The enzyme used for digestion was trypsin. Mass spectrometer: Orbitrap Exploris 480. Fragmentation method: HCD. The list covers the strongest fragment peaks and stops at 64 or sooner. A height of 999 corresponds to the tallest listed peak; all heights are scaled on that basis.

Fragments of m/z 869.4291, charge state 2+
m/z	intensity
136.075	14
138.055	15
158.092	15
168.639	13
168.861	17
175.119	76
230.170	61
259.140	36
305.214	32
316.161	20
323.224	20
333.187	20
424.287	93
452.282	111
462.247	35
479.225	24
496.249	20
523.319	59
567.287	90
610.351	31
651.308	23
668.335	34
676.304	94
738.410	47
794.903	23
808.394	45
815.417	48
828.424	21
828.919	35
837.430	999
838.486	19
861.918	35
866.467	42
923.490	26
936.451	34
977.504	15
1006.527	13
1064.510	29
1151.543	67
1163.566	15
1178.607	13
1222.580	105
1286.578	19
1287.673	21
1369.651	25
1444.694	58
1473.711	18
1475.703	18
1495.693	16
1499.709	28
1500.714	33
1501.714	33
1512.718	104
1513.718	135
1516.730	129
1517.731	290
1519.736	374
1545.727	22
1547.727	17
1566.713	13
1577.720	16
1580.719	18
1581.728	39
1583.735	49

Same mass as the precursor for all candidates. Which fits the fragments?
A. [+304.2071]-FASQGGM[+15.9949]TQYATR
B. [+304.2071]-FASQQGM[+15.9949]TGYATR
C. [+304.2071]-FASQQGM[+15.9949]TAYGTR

The answer is C, [+304.2071]-FASQQGM[+15.9949]TAYGTR. Matched b and y ions: 6 for A, 10 for B and 12 for C.

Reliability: secure
Assignments: 136.075 -> Y immonium | 158.092 -> y1-NH3 | 175.119 -> y1 | 259.140 -> y2-NH3 | 305.214 -> tag ion | 316.161 -> y3-NH3 | 333.187 -> y3 | 424.287 -> a1 | 452.282 -> b1 | 479.225 -> y4-NH3 | 496.249 -> y4 | 523.319 -> b2 | 567.287 -> y5 | 610.351 -> b3 | 651.308 -> y6-NH3 | 668.335 -> y6 | 738.410 -> b4 | 808.394 -> y8-CH4SO | 837.430 -> precursor-CH4SO++ | 866.467 -> b5 | 923.490 -> b6 | 936.451 -> y9-CH4SO | 1006.527 -> b7-CH4SO | 1064.510 -> y10-CH4SO | 1151.543 -> y11-CH4SO | 1178.607 -> b9-CH4SO | 1222.580 -> y12-CH4SO | 1286.578 -> y12 | 1444.694 -> b11-H2O | 1545.727 -> b12-H2O